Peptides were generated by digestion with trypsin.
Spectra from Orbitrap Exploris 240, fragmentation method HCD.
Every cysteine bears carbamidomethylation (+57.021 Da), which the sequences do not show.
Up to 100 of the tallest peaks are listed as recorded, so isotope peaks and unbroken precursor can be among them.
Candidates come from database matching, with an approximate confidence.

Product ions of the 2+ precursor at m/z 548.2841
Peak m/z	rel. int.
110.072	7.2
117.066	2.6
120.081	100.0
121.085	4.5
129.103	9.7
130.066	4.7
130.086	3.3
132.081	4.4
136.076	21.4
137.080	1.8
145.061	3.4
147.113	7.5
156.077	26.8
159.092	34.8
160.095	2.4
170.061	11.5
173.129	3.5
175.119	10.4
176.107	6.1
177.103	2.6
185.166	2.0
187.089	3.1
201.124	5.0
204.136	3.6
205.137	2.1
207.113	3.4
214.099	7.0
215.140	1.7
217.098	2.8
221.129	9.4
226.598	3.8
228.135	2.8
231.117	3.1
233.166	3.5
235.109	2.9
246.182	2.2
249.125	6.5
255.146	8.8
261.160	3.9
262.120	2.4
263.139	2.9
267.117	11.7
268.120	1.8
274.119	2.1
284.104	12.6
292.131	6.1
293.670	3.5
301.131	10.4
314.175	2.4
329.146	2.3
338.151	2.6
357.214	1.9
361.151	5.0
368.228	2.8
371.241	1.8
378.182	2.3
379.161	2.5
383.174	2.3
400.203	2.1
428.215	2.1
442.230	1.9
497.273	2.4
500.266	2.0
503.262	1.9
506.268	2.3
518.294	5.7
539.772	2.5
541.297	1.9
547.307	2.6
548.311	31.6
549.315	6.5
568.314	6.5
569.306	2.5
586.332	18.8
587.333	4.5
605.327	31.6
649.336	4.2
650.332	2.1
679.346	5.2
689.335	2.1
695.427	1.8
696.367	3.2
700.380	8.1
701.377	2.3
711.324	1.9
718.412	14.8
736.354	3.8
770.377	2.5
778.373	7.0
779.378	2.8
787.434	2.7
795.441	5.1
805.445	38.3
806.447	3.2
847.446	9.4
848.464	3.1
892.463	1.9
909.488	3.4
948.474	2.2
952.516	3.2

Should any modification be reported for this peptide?
No, none.

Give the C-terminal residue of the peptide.
Residue: arginine (R).

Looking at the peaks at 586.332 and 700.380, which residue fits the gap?
The residue matching the gap of 114.048 is asparagine (N), residue mass 114.043.

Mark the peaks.
175.119 (y(1) +R) | 586.332 (y(6)) | 293.670 (y(6)^2+) | 700.380 (y(7) +N) | 847.446 (y(8) +F) | 249.125 (b(2) +FT) | 569.306 (y(6)-NH3) | 231.117 (b(2)-H2O) | 378.182 (b(3)-H2O) | 221.129 (a(2)) | 539.772 (prec-NH3^2+) | 228.135 (int(GGL)) | 120.081 (Imm-F) | 121.085 (Imm-F M+1) | 587.333 (y(6) M+1) | 701.377 (y(7) M+1)

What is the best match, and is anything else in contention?
FTFNPSGGLR - 0.99
Another precursor seems to contribute: SGFSLSTIER, charge 2, m/z 548.79; its peaks: 145.061 (b(2)) | 292.131 (b(3)) | 379.161 (b(4)) | 518.294 (y(4)) | 605.327 (y(5)) | 718.412 (y(6)) | 805.445 (y(7)) | 952.516 (y(8))